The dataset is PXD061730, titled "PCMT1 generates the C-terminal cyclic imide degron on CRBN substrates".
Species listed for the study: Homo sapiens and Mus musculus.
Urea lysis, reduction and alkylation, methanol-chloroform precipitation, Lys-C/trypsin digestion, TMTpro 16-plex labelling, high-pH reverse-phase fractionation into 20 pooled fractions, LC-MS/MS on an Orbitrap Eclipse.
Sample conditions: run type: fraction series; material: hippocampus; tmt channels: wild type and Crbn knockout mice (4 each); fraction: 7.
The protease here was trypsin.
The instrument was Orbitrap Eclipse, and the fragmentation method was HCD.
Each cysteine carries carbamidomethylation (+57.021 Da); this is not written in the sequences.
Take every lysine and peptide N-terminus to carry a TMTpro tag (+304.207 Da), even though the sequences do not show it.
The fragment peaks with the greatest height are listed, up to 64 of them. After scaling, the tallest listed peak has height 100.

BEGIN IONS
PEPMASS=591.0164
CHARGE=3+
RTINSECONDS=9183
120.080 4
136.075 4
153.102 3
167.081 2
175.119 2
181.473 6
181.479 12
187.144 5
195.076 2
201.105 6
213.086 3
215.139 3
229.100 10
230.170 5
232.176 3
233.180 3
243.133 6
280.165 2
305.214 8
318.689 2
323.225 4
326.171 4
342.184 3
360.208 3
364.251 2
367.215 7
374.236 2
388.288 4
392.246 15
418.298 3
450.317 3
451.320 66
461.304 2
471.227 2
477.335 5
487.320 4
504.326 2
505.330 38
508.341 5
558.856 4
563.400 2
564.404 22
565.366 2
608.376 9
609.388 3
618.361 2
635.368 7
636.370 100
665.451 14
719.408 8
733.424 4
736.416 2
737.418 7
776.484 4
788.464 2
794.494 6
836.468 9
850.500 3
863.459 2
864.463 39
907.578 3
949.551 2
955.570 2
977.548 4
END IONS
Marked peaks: 451.320 y_1 | 564.404 y_2 | 665.451 y_3 | 794.494 y_4 | 907.578 y_5 | 392.246 b_1 | 505.330 b_2 | 636.370 b_3 | 733.424 b_4 | 864.463 b_5 | 977.548 b_6 | 776.484 y_4-H2O | 487.320 b_2-H2O | 618.361 b_3-H2O | 364.251 a_1 | 477.335 a_2 | 608.376 a_3 | 836.468 a_5 | 949.551 a_6 | 187.144 internal TL-CO | 201.105 internal MP-CO | 215.139 internal TL | 229.100 internal MP | 243.133 internal LE | 342.184 internal LMP | 471.227 internal PMLE | 305.214 cleaved tag
Proposed peptide: SLMPMLETLK (prob. 99%)
Mods: only the fixed ones; Calculated monoisotopic mass: 1770.0280 Da; Mass error: -0.4 ppm; Explained intensity: 74%; Backbone bonds with an ion: 9 of 9; Protein's organism: Mus musculus; Termini: one end was not made by the enzyme; Residues the ladder does not order: none